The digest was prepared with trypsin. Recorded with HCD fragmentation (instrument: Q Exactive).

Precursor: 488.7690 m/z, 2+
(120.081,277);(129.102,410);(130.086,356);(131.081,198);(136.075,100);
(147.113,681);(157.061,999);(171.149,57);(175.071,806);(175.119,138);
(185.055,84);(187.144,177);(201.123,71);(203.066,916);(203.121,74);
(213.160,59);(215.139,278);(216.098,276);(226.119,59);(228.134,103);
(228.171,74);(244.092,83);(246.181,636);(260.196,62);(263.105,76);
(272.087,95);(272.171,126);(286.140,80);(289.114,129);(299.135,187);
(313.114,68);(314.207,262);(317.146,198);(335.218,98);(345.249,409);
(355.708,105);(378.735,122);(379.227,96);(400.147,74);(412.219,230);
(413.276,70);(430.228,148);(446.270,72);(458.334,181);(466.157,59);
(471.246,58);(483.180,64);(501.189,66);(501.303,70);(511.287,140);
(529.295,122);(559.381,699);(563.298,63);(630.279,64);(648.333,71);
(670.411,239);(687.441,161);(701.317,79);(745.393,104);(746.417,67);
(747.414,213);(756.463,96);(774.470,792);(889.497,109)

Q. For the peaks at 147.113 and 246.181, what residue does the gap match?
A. Difference 99.068, in line with valine (V) (residue mass 99.068).

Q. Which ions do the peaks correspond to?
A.
147.113 → y1
246.181 → y2
345.249 → y3
458.334 → y4
559.381 → y5
687.441 → y6
774.470 → y7
889.497 → y8
203.066 → b2
129.102 → y1-H2O
130.086 → y1-NH3
228.171 → y2-H2O
670.411 → y6-NH3
335.218 → y6-H2O²⁺
756.463 → y7-H2O
378.735 → y7-H2O²⁺
379.227 → y7-NH3²⁺
185.055 → b2-H2O
272.087 → b3-H2O
400.147 → b4-H2O
501.189 → b5-H2O
175.071 → a2
187.144 → int. TL-CO
213.160 → int. LV
215.139 → int. TL
216.098 → int. SQ
299.135 → int. SQT-H2O
314.207 → int. TLV
317.146 → int. SQT
413.276 → int. TLVV
430.228 → int. SQTL

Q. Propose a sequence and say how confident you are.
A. SDSQTLVVK
Estimated probability: 0.99